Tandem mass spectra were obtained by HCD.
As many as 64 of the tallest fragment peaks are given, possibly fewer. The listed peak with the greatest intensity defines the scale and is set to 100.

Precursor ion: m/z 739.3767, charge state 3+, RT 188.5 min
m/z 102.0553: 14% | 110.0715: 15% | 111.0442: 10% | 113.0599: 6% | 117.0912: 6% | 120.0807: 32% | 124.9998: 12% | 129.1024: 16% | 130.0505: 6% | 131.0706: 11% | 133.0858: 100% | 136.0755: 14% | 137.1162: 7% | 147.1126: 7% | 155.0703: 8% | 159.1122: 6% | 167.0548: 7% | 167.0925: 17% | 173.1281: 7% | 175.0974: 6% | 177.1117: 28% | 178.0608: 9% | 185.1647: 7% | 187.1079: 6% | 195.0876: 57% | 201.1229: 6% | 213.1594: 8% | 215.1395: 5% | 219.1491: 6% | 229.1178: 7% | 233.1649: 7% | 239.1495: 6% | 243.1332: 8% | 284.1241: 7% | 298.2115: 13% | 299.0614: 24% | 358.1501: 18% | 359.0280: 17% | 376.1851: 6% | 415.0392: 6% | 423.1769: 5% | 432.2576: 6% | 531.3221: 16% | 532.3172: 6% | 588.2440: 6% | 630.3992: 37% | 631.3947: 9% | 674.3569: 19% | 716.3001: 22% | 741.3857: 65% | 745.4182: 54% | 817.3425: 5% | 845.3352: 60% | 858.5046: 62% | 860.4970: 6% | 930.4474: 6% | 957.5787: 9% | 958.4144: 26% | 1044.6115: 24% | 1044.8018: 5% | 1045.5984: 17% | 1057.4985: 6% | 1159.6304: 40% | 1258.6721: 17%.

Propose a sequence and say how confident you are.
{"GHYTEGAELVDSVLDVVRKE": "confident"}

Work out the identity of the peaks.
imm. E 102.0553, imm. H 110.0715, y(1)-18 130.0505, imm. Y 136.0755, SV-28 internal 159.1122, a(2) 167.0925, LV-28 internal 185.1647, SV internal 187.1079, b(2) 195.0876, LD-28 internal 201.1229, LV internal 213.1594, EL-28 internal 215.1395, LD internal 229.1178, EL internal 243.1332, b(3) 358.1501, b(8)^2 423.1769, y(3) 432.2576, y(4) 531.3221, b(5) 588.2440, y(5) 630.3992, b(7) 716.3001, y(6) 745.4182, a(8) 817.3425, b(8) 845.3352, y(7) 858.5046, y(8) 957.5787, b(9) 958.4144, y(9) 1044.6115, b(10) 1057.4985, y(10) 1159.6304

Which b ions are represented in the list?
b2, b3, b5, b7, b8, b9 and b10.

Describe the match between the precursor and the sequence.
theoretical_mz=739.3780; error=-1.7 ppm.

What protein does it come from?
Tubulin beta-3 chain (TUBB3, Q13509), residues 104 to 123; number of other genes with the same peptide: 4.